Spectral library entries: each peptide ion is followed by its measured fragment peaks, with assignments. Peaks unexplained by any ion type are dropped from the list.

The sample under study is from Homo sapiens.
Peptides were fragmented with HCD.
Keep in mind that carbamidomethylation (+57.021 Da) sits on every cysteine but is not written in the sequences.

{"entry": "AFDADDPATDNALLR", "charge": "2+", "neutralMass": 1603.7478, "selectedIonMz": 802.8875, "peakList": [[758.850,100,"y14-17^2+"],[970.544,69,"y9"],[334.142,23,"b3"],[175.121,22,"y1"],[191.120,20,"a2"],[1085.569,16,"y10"],[120.082,15,"F immonium"],[1200.576,15,"y11"],[586.372,11,"y5"],[1271.638,10,"y12"],[701.397,9,"y6"],[873.491,8,"y8"],[302.101,5,"internal DAD"],[485.777,4,"y9^2+"],[187.074,4,"internal DA"],[219.115,4,"b2"]]}
Assignment confidence: near certain, 99%

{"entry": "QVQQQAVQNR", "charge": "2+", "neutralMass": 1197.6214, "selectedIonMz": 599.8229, "peakList": [[591.319,100,"precursor-17^2+"],[843.449,92,"y7"],[971.511,91,"y8"],[587.332,78,"y5"],[590.817,73,"precursor-18^2+"],[715.394,63,"y6"],[417.226,62,"y3"],[200.141,61,"a2"],[516.293,53,"y4"],[257.126,40,"internal QQ"],[175.120,35,"y1"],[228.135,33,"b2"],[826.420,33,"y7-17"],[289.163,32,"y2"],[356.198,17,"b3"],[954.500,15,"y8-17"],[339.169,14,"b3-17"],[211.110,13,"b2-17"],[400.195,12,"y3-17"],[210.125,12,"b2-18"],[272.140,8,"y2-17"]]}
Assignment confidence: near certain, 99%